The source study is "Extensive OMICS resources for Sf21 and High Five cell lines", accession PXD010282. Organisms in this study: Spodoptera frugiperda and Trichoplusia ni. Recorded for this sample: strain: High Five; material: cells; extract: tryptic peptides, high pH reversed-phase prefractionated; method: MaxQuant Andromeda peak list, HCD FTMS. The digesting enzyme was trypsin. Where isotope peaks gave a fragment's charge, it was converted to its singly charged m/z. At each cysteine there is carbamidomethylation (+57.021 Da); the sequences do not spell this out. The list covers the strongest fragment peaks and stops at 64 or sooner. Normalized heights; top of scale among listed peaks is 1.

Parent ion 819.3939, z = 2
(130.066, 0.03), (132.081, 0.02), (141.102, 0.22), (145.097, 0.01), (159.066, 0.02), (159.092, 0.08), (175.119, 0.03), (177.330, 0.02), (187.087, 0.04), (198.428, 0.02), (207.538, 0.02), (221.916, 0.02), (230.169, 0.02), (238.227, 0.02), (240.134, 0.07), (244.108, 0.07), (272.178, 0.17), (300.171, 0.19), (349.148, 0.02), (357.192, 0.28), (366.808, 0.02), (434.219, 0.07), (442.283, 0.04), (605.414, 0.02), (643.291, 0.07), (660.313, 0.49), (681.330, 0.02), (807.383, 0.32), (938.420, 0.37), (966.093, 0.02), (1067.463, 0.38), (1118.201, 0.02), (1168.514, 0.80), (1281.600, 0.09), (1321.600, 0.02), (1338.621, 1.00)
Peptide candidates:
1. LWGLTEMFPECVR, probability 99%
PTMs: only the fixed ones | Formula: C74H112N18O20S2 | Monoisotopic mass: 1636.7742 Da | Error: -0.6 ppm | Matched intensity: 86% | Bonds covered: 9 of 12 | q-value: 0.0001 | Precursor neutral mass: 1636.773 Da | Stretches of unproven order: L1-W2, P9-E10, C11-V12
Marked peaks: 159.092 [W immonium]; 175.119 [y1+]; 244.108 [int(WG)]; 272.178 [a2+]; 300.171 [b2+]; 357.192 [b3+]; 434.219 [y3+]; 643.291 [y5-NH3+]; 660.313 [y5+]; 807.383 [y6+]; 938.420 [y7+]; 1067.463 [y8+]; 1168.514 [y9+]; 1281.600 [y10+]; 1321.600 [y11-NH3+]; 1338.621 [y11+]